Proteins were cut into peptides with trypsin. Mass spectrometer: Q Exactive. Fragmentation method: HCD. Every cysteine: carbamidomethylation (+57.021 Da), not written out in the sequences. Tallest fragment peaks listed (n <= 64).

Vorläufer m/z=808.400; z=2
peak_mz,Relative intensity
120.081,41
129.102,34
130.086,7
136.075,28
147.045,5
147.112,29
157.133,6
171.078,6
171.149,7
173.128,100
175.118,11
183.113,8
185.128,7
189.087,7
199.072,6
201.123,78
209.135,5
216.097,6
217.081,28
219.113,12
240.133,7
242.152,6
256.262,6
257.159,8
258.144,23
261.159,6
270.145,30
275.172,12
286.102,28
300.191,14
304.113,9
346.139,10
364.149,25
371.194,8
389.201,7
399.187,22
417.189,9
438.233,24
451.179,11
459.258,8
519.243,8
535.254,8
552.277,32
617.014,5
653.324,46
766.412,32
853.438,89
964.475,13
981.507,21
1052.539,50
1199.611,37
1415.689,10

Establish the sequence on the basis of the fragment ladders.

The precursor's neutral mass is 1614.785 Da, given m/z 808.400 and charge 2+.

Starting from water plus a proton (19.018), the y series reads from the C-terminus:
y1 147.112: +128.094 = K
y2 275.172: +128.060 = Q
y3 438.233: +163.061 = Y
y4 552.277: +114.044 = N
y5 653.324: +101.047 = T
y6 766.412: +113.088 = L/I
y7 853.438: +87.026 = S
y8 981.507: +128.069 = Q
y9 1052.539: +71.032 = A
y10 1199.611: +147.072 = F
y12 1415.689: +216.078 = maybe D + T, or E + S; order not shown
Remaining mass between the last y ion and MH+: 200.10 = maybe L/I + S, or T + V; order not shown

Together the steps give <gap 200.10><gap 216.078>FAQSLTNYQK, with each open stretch written as its mass. L = Leu or Ile.

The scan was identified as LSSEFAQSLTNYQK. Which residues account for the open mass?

200.10: LS, 200.116 by calculation
216.078: SE, 216.075 by calculation
Calculated mass 1614.789 Da; observed 1614.785 Da.

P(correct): 0.99
Peaks accounted for: [(120.08, "immonium F"), (129.10, "y1-H2O"), (130.09, "y1-NH3"), (136.08, "immonium Y"), (147.11, "y1"), (173.13, "a2"), (183.11, "b2-H2O"), (189.09, "internal-SE-CO"), (199.07, "internal-SE-H2O"), (201.12, "b2"), (216.10, "internal-QS"), (217.08, "internal-SE"), (219.11, "internal-FA"), (257.16, "y2-H2O"), (258.14, "y2-NH3"), (270.15, "b3-H2O"), (275.17, "y2"), (286.10, "internal-SSE-H2O"), (304.11, "internal-SSE"), (346.14, "internal-SEF-H2O"), (364.15, "internal-SEF"), (399.19, "b4-H2O"), (438.23, "y3"), (451.18, "internal-SSEF"), (535.25, "y4-NH3"), (552.28, "y4"), (653.32, "y5"), (766.41, "y6"), (853.44, "y7"), (964.48, "y8-NH3"), (981.51, "y8"), (1052.54, "y9"), (1199.61, "y10"), (1415.69, "y12")]